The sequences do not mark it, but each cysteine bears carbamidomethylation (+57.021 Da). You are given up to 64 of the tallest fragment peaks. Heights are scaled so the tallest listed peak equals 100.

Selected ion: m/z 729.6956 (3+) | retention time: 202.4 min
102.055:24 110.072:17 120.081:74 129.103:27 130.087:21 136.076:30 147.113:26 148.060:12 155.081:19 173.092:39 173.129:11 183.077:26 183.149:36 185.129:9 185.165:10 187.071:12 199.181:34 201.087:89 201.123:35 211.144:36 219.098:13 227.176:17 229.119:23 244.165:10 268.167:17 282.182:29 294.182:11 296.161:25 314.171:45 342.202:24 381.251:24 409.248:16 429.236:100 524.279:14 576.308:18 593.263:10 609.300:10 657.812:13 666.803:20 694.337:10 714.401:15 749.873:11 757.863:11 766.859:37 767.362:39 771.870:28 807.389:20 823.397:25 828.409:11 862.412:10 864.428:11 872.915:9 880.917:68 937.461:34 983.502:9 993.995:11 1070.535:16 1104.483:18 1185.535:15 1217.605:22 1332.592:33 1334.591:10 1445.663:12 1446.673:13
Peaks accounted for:
y1 148.060
y2 219.098
y4 429.236
y5 576.308
y9 983.502
y10 1070.535
y11 1217.605
y11(2+) 609.300
y14(2+) 766.859
y15(2+) 823.397
y16(2+) 880.917
y17(2+) 937.461
y18(2+) 993.995
b2 201.087
b3 314.171
y14-18(2+) 757.863
b2-18 183.077
b3-18 296.161
b4-18 409.248
b5-18 524.279
a1 102.055
a2 173.092
int PL-28 183.149
int AL 185.129
int GE 187.071
int LI-28 199.181
int ID-28 201.123
int PL 211.144
int LI 227.176
int ID 229.119
int PLA 282.182
int LID 342.202
imm(H) 110.072
imm(F) 120.081
y14(2+) M+1 767.362
Suggested sequence: EALIDLGEEFSGRGHFPLAE (prob. 99%)
PTMs: none
Formula: C98H147N25O32
Error: +0.3 ppm
Matched intensity: 69%
Cleavages seen: 12 of 19
From protein: Cytochrome P450 2C19 (CYP2C19, P33261)
Protein positions: 85-104
Organism: Homo sapiens
Observed mass: 2186.065 Da
Stretches of unproven order: E1-A2, G7-E9, G12-H15, P17-L18

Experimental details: Sample: Homo sapiens. Recorded for this sample: method: Q Exactive, LC-MS/MS. Frag. method: HCD.